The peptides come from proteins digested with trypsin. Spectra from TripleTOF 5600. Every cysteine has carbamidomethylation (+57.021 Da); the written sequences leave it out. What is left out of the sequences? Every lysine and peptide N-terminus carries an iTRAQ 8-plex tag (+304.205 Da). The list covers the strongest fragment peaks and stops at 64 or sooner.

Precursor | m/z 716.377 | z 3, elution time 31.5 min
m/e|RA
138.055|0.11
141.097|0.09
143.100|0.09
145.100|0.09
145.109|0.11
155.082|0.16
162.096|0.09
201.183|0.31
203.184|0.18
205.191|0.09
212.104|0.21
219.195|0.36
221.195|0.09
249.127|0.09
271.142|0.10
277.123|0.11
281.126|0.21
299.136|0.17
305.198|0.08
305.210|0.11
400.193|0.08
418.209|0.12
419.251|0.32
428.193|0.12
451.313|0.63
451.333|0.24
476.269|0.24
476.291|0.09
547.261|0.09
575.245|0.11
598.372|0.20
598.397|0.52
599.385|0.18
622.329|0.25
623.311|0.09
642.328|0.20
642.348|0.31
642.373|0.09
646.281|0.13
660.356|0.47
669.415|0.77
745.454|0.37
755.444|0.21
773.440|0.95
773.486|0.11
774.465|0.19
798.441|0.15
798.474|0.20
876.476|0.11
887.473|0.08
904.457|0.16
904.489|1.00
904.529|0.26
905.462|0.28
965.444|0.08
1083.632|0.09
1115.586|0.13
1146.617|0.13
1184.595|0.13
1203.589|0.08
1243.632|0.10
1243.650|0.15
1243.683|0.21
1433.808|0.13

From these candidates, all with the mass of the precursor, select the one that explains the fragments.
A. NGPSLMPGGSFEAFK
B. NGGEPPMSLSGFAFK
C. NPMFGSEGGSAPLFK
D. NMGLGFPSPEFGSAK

Answer: A, NGPSLMPGGSFEAFK.

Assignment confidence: 0.99
Peak identities: 451.313 [y1], 598.372 [y2], 669.415 [y3], 798.474 [y4], 1146.617 [y8], 1243.650 [y9], 622.329 [y9 2+], 419.251 [b1], 476.269 [b2], 660.356 [b4], 773.440 [b5], 904.489 [b6], 1115.586 [b9], 642.348 [b4-H2O], 755.444 [b5-H2O], 1184.595 [b10-H2O], 155.082 [int. GP], 575.245 [int. PGGSFE], 305.210 [intact tag]